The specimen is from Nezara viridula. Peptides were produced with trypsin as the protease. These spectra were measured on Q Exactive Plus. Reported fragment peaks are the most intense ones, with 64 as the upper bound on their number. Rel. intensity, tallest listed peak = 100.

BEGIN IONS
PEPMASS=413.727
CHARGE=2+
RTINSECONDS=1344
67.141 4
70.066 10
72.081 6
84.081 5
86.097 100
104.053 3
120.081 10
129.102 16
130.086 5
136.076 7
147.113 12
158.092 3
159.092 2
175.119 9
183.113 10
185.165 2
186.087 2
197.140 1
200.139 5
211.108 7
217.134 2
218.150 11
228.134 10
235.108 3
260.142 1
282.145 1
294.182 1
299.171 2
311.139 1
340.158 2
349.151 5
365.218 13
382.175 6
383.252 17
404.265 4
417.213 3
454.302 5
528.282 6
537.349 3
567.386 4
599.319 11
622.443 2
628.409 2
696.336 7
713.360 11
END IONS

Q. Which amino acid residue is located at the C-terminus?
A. It is lysine (K).

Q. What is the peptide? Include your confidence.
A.
* LNAYFAK	confident, 99%

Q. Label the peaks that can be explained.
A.
84.081	immonium K-NH3
86.097	immonium L/I
120.081	immonium F
129.102	y1-H2O
130.086	y1-NH3
136.076	immonium Y
147.113	y1
158.092	int. NA-CO
186.087	int. NA
200.139	a2
211.108	b2-NH3
218.150	y2
228.134	b2
235.108	int. AY
282.145	b3-NH3
299.171	b3
311.139	int. YF
349.151	int. NAY
365.218	y3
382.175	int. AYF
528.282	y4
599.319	y5
696.336	y6-NH3
713.360	y6

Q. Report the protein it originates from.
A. Multifunctional fusion protein (NEZAVI_LOCUS13741, A0A9P0HP40), residues 175 to 181.